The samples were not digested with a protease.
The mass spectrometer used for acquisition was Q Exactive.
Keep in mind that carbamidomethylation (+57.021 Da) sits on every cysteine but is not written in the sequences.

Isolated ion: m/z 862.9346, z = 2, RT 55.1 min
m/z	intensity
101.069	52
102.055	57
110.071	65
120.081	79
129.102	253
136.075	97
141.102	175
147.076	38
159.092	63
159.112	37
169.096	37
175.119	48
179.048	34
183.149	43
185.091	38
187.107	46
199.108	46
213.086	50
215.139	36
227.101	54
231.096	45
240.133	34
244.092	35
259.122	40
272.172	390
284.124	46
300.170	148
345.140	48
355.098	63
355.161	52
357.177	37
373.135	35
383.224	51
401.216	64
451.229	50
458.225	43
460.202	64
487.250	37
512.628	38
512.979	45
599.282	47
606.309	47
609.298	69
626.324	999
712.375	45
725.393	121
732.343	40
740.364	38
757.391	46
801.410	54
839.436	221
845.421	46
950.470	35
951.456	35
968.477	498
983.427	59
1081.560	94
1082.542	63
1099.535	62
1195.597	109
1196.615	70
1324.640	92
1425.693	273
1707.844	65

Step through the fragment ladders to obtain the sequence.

Taking the precursor at m/z 862.9346 with its charge of 2+, we get a neutral mass of 1723.855 Da.

y ions: C-terminus first, starting mass water plus a proton (19.018):
y1 175.119: +156.101 = R
y2 272.172: +97.053 = P
y? 626.324: +354.152 = residues left unassigned
y? 725.393: +99.069 = V
y? 839.436: +114.043 = N
y? 968.477: +129.041 = E
y? 1081.560: +113.083 = L/I
y? 1195.597: +114.037 = N
y? 1425.693: +230.096 = possibly E + T, or M + V
The last y ion falls 299.17 short of MH+, which corresponds to possibly L/I + W

b ions read from the N-terminal end; the starting point is a proton (1.007):
b2 300.170: +299.163 = possibly L/I + W
b3 401.216: +101.046 = T
b? 757.391: +356.175 = residues left unassigned
b? 1099.535: +342.144 = residues left unassigned
b? 1324.640: +225.105 = possibly P + Q
From the final b ion to the whole peptide (MH+ minus water): 382.21 = residues left unassigned

Across the two ladders, b 401.216 to the complement of y 1195.597: 129.06 = E
Across the two ladders, b 1324.640 to the complement of y 272.172: 129.06 = E

What the steps support is {299.163}TENLENV{225.105}EPR; they leave the rest open. L is written for L/I.

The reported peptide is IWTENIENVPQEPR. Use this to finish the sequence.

IW accounts for the 299.163 gap (calc. 299.163).
PQ accounts for the 225.105 gap (calc. 225.111).
Peptide mass: 1723.853 Da (calculated).

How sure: very high, 99%
Fragment ions: 175.119 y1+, 272.172 y2+, 626.324 y5+, 725.393 y6+, 839.436 y7+, 968.477 y8+, 1081.560 y9+, 1195.597 y10+, 1425.693 y12+, 300.170 b2+, 401.216 b3+, 757.391 b6+, 1099.535 b9+, 1324.640 b11+, 609.298 y5-NH3+, 950.470 y8-H2O+, 951.456 y8-NH3+, 740.364 b6-NH3+, 199.108 EP-CO internal, 213.086 TE-H2O internal, 227.101 EP internal, 231.096 TE internal, 244.092 EN internal, 345.140 TEN internal, 355.161 PQE internal, 357.177 ENI internal, 458.225 TENI internal, 102.055 imm(E), 159.092 imm(W)